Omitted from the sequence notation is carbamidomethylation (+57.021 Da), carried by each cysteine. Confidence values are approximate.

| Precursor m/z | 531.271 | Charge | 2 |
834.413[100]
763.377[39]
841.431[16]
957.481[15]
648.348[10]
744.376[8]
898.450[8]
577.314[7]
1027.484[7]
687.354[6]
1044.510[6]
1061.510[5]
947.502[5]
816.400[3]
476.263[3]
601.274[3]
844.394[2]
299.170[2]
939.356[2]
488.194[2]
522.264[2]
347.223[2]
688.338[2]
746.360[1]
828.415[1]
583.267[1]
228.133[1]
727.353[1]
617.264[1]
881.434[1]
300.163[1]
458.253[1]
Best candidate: NLADATELSK (confident)
Mods: none | Chemical formula: C44H76N12O18 | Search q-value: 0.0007
Annotation: 347.223 -> y3, 476.263 -> y4, 577.314 -> y5, 648.348 -> y6, 763.377 -> y7, 834.413 -> y8, 947.502 -> y9, 228.133 -> b2, 299.170 -> b3, 828.415 -> b8, 458.253 -> y4-H2O, 746.360 -> y7-NH3, 816.400 -> y8-H2O, 522.264 -> prec-H2O²⁺

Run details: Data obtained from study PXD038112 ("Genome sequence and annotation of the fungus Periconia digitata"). This one is from Periconia digitata. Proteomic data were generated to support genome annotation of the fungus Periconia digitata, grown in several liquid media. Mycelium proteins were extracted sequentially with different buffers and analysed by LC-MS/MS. Experimental condition: strain: Y3 (CNCM I-4278); material: mycelium. For digestion, trypsin was used. Instrument used: timsTOF Pro.